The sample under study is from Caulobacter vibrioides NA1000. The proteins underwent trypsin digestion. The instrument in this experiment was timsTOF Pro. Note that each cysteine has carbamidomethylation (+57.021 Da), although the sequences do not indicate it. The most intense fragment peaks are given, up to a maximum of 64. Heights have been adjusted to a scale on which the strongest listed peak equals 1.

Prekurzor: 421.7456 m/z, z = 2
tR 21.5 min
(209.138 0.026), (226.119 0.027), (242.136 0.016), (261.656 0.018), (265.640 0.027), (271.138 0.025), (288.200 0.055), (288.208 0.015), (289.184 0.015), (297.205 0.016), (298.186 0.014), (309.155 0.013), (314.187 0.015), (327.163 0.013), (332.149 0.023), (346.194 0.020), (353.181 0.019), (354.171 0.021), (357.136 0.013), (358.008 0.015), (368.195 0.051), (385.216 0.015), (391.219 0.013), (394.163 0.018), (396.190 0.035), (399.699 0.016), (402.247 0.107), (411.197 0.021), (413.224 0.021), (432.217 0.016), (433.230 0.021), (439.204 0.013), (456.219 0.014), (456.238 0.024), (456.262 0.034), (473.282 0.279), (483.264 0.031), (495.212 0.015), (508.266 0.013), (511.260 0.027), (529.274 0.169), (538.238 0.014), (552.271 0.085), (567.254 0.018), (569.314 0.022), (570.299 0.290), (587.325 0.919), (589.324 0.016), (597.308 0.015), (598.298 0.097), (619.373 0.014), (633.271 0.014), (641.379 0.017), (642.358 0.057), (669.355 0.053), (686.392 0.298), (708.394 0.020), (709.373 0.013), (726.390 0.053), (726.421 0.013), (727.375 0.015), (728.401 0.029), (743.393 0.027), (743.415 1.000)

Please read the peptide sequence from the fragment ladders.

The 2+ precursor at m/z 421.7456 corresponds to a neutral mass of 841.477 Da.

y series read C-terminus first; origin at water plus a proton (19.018):
y2 288.200: +269.182 = a gap (could be L/I + R, in either order)
y3 402.247: +114.047 = N
y4 473.282: +71.035 = A
y5 587.325: +114.043 = N
y6 686.392: +99.067 = V
y7 743.415: +57.023 = G
Last y ion to MH+: 99.07 = V

Sequence with mass gaps: VGVNAN<gap 269.182>.

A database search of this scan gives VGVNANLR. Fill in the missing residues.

269.182 Da is LR, whose residues add up to 269.185.
Peptide mass: 841.477 Da (calculated).

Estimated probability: 99%
Ions assigned:
271.138	internal GVN
288.200	y2
353.181	b4-NH3
385.216	y3-NH3
402.247	y3
473.282	y4
570.299	y5-NH3
587.325	y5
686.392	y6
726.390	y7-NH3
743.415	y7